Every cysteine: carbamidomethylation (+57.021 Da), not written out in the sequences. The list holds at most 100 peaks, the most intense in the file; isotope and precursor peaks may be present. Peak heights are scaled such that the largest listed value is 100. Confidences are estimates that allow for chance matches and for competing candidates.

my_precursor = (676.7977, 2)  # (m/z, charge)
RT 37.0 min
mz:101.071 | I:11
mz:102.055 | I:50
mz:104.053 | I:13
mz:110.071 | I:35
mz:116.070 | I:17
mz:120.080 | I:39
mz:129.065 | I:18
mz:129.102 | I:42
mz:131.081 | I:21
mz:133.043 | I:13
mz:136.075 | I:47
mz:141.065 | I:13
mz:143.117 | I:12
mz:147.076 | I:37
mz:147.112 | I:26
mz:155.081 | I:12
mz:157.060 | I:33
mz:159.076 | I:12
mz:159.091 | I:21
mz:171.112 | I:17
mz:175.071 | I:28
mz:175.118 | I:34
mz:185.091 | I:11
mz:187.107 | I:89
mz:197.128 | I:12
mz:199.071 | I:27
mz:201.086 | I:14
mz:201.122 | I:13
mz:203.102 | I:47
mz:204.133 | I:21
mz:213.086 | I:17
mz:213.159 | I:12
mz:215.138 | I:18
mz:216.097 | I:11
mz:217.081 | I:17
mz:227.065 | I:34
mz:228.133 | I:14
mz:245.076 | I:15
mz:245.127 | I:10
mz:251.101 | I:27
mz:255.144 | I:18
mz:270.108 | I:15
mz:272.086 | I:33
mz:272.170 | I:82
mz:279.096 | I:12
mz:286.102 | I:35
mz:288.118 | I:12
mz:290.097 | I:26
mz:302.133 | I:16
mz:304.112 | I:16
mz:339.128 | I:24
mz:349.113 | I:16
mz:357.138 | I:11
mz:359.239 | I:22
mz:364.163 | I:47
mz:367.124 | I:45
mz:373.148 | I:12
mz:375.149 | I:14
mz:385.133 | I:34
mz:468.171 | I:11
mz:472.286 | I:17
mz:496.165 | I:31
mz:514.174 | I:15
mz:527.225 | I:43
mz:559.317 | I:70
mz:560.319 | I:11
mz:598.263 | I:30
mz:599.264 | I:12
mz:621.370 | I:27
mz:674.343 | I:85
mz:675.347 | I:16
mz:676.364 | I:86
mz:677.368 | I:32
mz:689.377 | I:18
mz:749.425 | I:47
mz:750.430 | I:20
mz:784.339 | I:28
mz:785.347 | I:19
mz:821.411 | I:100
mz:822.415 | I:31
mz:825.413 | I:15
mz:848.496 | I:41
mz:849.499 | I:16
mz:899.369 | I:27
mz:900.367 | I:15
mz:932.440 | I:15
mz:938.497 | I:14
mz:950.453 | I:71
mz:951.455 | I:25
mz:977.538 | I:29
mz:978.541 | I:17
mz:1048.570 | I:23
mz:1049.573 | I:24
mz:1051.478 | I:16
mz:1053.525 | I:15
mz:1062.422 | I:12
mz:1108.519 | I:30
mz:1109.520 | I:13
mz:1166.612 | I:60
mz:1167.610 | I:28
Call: EDGTEFDSSIPR - 99%
PTMs: none
Elemental formula: C56H85N15O24
Monoisotopic mass: 1351.5892 Da
Error: -6.2 ppm
Backbone bonds with an ion: 8 of 11
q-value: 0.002
From protein: peptidylprolyl isomerase (LOC116288405, A0A6P8HEJ7)
Protein positions: 61-72
Specificity: one end was not made by the enzyme
Fragment ions: 821.41 -> y7 | 674.34 -> y6 | 272.17 -> y2 | 950.45 -> y8 | 559.32 -> y5 | 102.06 -> a1 | 120.08 -> Imm-F | 385.13 -> b4-H2O | 175.12 -> y1 | 227.07 -> b2-H2O | 272.09 -> internal-DSS-H2O | 822.42 -> y7 isotope | 1108.52 -> y10 | 290.10 -> internal-DSS | 951.46 -> y8 isotope | 255.14 -> y2-NH3 | 472.29 -> y4 | 217.08 -> a2 | 675.35 -> y6 isotope | 514.17 -> b5-H2O | 245.08 -> b2 | 270.11 -> internal-GTE-H2O | 932.44 -> y8-H2O | 1109.52 -> y10 isotope | 288.12 -> internal-GTE | 560.32 -> y5 isotope

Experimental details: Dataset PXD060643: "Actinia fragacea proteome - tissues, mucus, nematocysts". Organism(s): Actinia fragacea. The sample: extract: SDT buffer protein extract, trypsin digest. The protease here was trypsin. Peptides were fragmented with HCD and the spectra were recorded on Q Exactive HF.